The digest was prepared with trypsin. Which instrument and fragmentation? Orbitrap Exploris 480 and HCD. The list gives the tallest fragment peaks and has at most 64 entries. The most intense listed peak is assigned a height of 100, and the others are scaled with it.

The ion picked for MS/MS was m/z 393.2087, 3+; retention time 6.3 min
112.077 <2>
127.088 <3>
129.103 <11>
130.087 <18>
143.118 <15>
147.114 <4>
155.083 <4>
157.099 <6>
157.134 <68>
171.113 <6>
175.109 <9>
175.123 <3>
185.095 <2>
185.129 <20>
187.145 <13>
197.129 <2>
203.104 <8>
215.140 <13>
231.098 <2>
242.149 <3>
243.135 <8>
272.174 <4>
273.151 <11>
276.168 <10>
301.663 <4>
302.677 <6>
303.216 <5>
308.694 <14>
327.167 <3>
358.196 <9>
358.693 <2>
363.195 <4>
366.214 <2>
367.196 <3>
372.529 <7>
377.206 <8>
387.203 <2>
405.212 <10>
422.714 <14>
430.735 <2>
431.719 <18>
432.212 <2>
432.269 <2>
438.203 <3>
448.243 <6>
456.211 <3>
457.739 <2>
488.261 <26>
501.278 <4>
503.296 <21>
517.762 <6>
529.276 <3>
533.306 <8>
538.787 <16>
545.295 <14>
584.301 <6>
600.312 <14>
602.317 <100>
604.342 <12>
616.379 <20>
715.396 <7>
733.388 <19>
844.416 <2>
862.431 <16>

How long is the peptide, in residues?
10 amino acid residues.

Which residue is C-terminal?
R (arginine).

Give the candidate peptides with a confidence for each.
- TTLEEAKETR 0.99

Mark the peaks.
[(276.168, "y2"), (405.212, "y3"), (533.306, "y4"), (604.342, "y5"), (302.677, "y5++"), (733.388, "y6"), (367.196, "y6++"), (862.431, "y7"), (431.719, "y7++"), (488.261, "y8++"), (538.787, "y9++"), (203.104, "b2"), (387.203, "b7++"), (358.196, "y6-H2O++"), (844.416, "y7-H2O"), (422.714, "y7-H2O++"), (185.095, "b2-H2O"), (175.109, "a2")]
Apparently also in the isolation window: ALGPATEK/2 at m/z 393.72, with y1 147.114, b2 185.129, b3 242.149, y3 377.206, y4 448.243, y5 545.295, y6 602.317